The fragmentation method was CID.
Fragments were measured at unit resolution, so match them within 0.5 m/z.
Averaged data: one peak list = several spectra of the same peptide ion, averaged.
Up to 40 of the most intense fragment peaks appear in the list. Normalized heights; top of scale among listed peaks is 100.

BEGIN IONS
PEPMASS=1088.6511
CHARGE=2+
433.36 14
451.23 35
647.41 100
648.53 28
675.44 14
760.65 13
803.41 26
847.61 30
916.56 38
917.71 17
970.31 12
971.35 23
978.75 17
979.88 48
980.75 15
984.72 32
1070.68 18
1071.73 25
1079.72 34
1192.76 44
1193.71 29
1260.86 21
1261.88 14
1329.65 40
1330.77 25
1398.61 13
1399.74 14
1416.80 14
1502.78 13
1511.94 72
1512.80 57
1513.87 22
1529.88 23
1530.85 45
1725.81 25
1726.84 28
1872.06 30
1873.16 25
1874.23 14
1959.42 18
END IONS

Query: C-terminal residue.
Residue: lysine (K).

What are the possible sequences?
[iTRAQ8plex]-QIEQIYLHSLPVK[iTRAQ8plex]
How sure: 99%

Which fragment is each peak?
433.36 b1
451.23 y1
647.41 y3 or a3
675.44 b3
760.65 y4
803.41 b4
847.61 y5
916.56 b5
917.71 b5 isotope
984.72 y6
1192.76 b7
1193.71 b7 isotope
1260.86 y8
1261.88 y8 isotope
1329.65 b8
1330.77 b8 isotope
1398.61 b9-H2O
1399.74 b9-NH3
1416.80 b9
1511.94 b10-H2O
1512.80 b10-H2O isotope
1529.88 b10
1725.81 b12
1726.84 b12 isotope

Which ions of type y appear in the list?
y1, y4, y5, y6 and y8.

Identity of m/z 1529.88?
Identity of m/z 1529.88: b10 - the first 10 residues (QIEQIYLHSL), charge 1+.